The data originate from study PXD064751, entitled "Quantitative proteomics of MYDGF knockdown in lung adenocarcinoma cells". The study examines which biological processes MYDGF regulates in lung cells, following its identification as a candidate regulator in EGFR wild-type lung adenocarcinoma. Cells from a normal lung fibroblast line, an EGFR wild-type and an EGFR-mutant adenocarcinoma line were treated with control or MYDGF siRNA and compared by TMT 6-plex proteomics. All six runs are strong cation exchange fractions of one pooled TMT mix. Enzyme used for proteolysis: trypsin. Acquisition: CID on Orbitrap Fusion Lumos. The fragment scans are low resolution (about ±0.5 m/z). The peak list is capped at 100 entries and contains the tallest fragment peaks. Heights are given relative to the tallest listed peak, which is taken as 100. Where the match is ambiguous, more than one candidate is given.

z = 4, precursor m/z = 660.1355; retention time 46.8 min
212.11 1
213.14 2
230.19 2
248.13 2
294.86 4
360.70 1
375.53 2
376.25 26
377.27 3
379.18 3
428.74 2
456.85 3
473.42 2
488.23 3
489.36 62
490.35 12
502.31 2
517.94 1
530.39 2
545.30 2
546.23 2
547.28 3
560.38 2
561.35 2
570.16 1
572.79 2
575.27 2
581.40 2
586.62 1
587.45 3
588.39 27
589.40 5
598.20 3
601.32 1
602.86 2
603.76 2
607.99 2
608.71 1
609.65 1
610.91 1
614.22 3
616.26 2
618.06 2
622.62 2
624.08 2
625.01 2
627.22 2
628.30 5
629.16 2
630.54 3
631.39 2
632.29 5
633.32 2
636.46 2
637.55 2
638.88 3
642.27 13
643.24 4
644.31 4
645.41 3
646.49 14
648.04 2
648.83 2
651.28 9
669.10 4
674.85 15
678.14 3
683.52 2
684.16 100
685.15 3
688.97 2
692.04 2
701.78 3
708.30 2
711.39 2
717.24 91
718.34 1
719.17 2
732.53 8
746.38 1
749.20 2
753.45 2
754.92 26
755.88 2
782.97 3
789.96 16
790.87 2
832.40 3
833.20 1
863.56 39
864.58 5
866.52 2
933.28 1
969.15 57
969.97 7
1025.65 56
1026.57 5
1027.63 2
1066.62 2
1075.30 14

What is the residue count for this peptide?
Length: 19 residues.

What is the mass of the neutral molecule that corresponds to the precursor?
(m/z − 1.00728) × 4 = 2636.513 Da.

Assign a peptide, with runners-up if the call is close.
[TMT6plex]-GM[Oxidation]LDPLEVHLLDFPNIVIK[TMT6plex]
Certainty: high, 95%
Alternative assignments: none close

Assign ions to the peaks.
376.25 = y1; 377.27 = y1 M+1; 489.36 = y2; 490.35 = y2 M+1; 547.28 = b3; 588.39 = y3; 589.40 = y3 M+1; 732.53 = b11++; 789.96 = b12++; 863.56 = b13++; 969.15 = b15++; 1025.65 = b16++; 1075.30 = b17++

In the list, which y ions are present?
y1, y2 and y3.